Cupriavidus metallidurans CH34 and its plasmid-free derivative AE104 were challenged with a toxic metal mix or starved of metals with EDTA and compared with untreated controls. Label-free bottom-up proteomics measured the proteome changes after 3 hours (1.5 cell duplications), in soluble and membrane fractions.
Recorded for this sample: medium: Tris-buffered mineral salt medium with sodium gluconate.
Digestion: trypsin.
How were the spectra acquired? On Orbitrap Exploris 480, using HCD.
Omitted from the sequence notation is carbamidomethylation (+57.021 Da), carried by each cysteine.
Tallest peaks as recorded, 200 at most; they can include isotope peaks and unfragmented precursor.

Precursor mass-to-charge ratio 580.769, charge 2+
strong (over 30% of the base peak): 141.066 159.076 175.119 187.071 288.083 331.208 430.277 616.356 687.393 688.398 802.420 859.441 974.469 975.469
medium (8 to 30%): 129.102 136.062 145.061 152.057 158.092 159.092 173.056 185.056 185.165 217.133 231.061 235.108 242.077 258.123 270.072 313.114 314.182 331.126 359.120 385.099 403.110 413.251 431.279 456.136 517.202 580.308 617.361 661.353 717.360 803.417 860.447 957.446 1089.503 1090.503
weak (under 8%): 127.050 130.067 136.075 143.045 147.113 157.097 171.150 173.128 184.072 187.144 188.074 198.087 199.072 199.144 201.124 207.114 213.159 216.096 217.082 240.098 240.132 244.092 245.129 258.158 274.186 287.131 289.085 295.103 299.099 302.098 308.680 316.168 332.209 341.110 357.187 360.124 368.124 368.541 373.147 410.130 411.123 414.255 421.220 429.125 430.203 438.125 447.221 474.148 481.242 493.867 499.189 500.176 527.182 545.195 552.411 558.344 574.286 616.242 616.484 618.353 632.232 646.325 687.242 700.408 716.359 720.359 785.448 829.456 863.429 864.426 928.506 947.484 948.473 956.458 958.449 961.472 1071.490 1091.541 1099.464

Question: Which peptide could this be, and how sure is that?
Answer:
1. ADN(deam)GDAWVGVR (99%)

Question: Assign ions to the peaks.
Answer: internal VG-CO = 129.102; internal N(deam)G-CO = 145.061; internal VG = 157.097; y1-NH3 = 158.092; a2 = 159.076; imm W = 159.092; internal N(deam)G = 173.056; y1 = 175.119; b2 = 187.071; b2 13C = 188.074; internal DN(deam) = 231.061; internal GDA = 244.092; internal AW = 258.123; y2 = 274.186; internal DN(deam)G = 288.083; internal DN(deam)G 13C = 289.085; b3 = 302.098; y5^2 = 308.680; y3-NH3 = 314.182; a4 = 331.126; y3 = 331.208; y3 13C = 332.209; b4-H2O = 341.110; b4 = 359.120; b4 13C = 360.124; internal DAW = 373.147; internal DN(deam)GD = 403.110; y4-NH3 = 413.251; y4-NH3 13C = 414.255; y8-H2O^2 = 421.220; y4 = 430.277; y4 13C = 431.279; b5-H2O = 456.136; b5 = 474.148; y5 = 616.356; y5 13C = 617.361; y6 = 687.393; y6 13C = 688.398; y7 = 802.420; y7 13C = 803.417; y8 = 859.441; y8 13C = 860.447; y9-H2O = 956.458; y9-NH3 = 957.446; y9-NH3 13C = 958.449; y9 = 974.469; y9 13C = 975.469; y10-H2O = 1071.490; y10 = 1089.503; y10 13C = 1090.503

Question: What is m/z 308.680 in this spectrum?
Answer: m/z 308.680 is assigned as y5^2, that is, the last 5 residues (WVGVR), charge 2+.

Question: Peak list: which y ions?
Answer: y1, y2, y3, y4, y5, y6, y7, y8, y9 and y10.